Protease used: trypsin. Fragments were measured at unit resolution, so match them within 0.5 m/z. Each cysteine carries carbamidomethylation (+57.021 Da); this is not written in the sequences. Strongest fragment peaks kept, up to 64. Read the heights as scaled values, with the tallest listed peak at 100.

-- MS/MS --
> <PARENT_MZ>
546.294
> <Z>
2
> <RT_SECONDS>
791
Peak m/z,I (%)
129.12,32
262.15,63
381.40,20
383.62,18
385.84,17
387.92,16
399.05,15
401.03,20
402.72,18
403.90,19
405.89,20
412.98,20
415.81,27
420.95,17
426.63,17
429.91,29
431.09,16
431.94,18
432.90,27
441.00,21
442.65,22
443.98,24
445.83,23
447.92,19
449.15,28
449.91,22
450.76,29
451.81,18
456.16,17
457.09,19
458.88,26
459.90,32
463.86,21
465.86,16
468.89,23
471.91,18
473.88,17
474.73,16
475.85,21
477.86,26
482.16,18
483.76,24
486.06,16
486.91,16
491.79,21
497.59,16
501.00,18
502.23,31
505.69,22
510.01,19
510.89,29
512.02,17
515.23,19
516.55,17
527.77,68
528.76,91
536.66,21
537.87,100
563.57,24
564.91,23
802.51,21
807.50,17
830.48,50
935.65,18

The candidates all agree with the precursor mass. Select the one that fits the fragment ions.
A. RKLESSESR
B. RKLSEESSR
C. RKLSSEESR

A, peptide RKLESSESR.

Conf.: high
Fragment ions:
y2+ +SR 262.15
y7+ 807.50
y8+ +K 935.65
b7+ 830.48
b3-NH3+ 381.40
a1+ 129.12